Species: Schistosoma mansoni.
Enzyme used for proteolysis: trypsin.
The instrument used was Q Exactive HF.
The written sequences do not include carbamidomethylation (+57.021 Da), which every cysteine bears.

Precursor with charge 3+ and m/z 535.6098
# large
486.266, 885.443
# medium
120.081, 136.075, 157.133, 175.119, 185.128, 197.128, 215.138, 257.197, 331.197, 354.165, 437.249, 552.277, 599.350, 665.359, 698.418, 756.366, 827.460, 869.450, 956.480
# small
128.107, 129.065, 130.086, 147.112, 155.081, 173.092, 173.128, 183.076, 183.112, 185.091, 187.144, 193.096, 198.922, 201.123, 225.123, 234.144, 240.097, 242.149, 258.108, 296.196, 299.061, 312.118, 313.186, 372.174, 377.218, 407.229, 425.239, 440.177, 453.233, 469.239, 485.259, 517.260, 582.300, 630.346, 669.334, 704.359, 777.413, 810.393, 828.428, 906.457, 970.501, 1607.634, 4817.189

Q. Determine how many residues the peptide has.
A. 14 residues in total.

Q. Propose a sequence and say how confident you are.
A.
1) EAEQIKEFLADPSK, 99%

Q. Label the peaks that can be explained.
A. y3 (331.197) | immonium F (120.081) | y5 (517.260) | b7-18 (810.393) | b4-18 (440.177) | y2 (234.144) | y1 (147.112) | y8 (906.457) | b2-18 (183.076) | y7 (777.413) | y1-17 (130.086) | y6 (630.346) | b3-18 (312.118) | y3-18 (313.186) | a2 (173.092)
Looks chimeric with: LAGYIDYVR [z=2] - y1 (175.119) | b2 (185.128) | b3 (242.149) | y3 (437.249) | y4 (552.277) | y5 (665.359) | y6 (828.428) | y7 (885.443) | y8 (956.480)